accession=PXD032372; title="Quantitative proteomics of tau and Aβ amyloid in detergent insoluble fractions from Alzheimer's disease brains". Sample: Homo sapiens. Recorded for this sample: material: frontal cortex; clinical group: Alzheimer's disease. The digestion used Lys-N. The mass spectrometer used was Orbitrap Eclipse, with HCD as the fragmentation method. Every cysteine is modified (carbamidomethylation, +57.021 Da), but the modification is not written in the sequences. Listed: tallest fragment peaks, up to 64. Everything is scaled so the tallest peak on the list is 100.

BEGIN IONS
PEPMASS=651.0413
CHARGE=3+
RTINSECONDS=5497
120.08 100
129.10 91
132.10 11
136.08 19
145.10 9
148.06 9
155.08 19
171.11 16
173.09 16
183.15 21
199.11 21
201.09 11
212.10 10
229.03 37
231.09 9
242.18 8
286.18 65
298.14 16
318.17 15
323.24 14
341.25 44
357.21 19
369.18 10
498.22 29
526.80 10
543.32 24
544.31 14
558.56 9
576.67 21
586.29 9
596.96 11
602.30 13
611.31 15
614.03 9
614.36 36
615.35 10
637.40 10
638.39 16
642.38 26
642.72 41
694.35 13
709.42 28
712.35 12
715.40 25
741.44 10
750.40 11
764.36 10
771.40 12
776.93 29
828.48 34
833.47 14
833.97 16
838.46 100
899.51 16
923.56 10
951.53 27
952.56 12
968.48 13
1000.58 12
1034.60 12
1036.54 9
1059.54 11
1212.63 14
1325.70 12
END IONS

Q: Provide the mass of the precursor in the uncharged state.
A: The expression (m/z − 1.00728) × 3 evaluates to 1950.102 Da.

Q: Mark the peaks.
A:
132.10,y1 +L
286.18,y3 +PG
642.38,y6 +KDL
741.44,y7 +V
828.48,y8 +S
899.51,y9 +A
1000.58,y10 +T
242.18,b2 +KL
341.25,b3 +V
638.39,b6 +PEA
709.42,b7 +A
838.46,b8 +E
951.53,b9 +I
526.80,b10²⁺ +T
776.93,b15²⁺
833.47,b16²⁺ +L
171.11,y2-H2O
323.24,b3-H2O
1034.60,b10-H2O
923.56,a9
298.14,internal PEA
357.21,internal KDL
369.18,internal PEAA
498.22,internal PEAAE
611.31,internal PEAAEI
833.97,b16²⁺ M+1

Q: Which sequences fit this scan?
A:
- KLVPEAAEITASVKDLPGL 99%

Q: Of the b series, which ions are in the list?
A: b2, b3, b6, b7, b8, b9, b10, b15 and b16.

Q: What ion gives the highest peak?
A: m/z 838.46 = b8; the first 8 residues (KLVPEAAE), charge 1+.

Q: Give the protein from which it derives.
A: Protein RUFY3 (RUFY3, Q7L099), residues 138 to 156.